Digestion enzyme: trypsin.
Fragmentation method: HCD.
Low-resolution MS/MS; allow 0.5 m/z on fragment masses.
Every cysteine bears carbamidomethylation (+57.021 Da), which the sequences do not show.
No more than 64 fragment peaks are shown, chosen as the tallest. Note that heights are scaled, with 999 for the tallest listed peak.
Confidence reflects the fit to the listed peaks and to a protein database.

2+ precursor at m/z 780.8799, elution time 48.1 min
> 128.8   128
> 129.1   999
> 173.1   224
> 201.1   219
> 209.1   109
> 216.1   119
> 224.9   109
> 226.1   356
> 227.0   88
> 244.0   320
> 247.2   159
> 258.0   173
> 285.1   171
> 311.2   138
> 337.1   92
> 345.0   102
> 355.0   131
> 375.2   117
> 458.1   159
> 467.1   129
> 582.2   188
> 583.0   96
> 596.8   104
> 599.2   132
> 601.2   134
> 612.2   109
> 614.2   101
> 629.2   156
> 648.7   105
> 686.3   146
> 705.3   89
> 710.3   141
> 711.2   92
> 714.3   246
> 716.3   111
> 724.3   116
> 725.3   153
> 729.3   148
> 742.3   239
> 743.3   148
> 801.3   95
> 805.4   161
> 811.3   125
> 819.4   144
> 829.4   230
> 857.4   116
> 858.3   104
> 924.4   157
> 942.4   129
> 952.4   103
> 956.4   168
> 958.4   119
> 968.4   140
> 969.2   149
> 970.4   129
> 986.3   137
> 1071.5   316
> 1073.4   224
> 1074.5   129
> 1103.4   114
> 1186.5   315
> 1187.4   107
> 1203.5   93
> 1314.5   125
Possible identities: {"LSQEFHSLEDKLD": "confident, 99%"}
Formula: C68H105N17O25 | Error: -1.0 ppm | Matched intensity: 35% | Backbone bonds with an ion: 9 of 12 | Measured neutral mass: 1559.745 Da | Specificity: one end was not made by the enzyme
Annotated peaks: a2 at 173.1, b2 at 201.1, y2 at 247.2, b3-H2O at 311.2, y3 at 375.2, b4 at 458.1, b6-H2O or y12(2+) at 724.3, b6-NH3 at 725.3, b6 at 742.3, b6 iso1 at 743.3, a7 or y7-H2O at 801.3, b7-H2O at 811.3, y7 at 819.4, b7 at 829.4, b8-H2O at 924.4, b8 at 942.4, y8 at 956.4, b9 at 1071.5, y9 at 1103.4, b10 at 1186.5, b10 iso1 at 1187.4, b11 at 1314.5